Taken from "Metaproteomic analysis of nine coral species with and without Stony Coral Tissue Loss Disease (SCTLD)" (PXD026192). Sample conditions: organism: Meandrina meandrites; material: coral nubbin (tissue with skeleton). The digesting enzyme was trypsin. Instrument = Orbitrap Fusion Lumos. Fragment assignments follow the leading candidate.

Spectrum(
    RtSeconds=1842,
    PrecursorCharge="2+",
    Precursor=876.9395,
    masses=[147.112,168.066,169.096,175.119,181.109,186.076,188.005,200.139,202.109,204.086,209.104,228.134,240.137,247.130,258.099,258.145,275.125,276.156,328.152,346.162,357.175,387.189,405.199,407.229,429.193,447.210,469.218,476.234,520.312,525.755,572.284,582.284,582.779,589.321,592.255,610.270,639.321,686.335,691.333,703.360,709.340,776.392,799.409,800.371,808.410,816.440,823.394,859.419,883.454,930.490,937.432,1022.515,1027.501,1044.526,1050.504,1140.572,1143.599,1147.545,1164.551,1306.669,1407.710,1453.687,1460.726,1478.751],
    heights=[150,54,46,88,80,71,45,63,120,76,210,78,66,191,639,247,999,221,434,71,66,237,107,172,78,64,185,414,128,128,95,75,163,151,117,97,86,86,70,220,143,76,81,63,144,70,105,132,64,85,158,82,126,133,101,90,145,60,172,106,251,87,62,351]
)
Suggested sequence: no reliable match
Neutral mass: 1751.864 Da